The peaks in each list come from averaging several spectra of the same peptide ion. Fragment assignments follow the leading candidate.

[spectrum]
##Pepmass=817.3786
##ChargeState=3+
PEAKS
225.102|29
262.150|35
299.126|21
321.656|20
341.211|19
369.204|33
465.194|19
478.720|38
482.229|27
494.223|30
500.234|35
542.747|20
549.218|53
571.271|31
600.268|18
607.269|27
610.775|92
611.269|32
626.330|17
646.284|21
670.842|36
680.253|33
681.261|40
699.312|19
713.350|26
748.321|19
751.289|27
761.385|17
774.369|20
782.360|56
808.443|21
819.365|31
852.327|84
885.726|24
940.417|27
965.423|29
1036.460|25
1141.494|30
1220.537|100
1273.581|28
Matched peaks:
y2 262.150
y5 549.218
y6 680.253
y7 751.289
y8 852.327
y9 965.423
y10 1036.460
y12 1220.537
y12^2 610.775
y13^2 646.284
y17^2 782.360
y21^2 940.417
b6 500.234
b7 571.271
b9 713.350
y13-18 1273.581
b6-18 482.229
b15-18 1141.494
int PSAI 369.204
y12^2+i 611.269
Candidate: TAAANAAAASSSGAGAPSAITAMN(deam)GDSR, probable
Bonds covered: 13 of 27; Order not shown by the fragments: T1-A6, S12-G15, P17-S18, N24-D26, S27-R28

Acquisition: The sample was taken from Zea mays. Fragmentation was done with CID.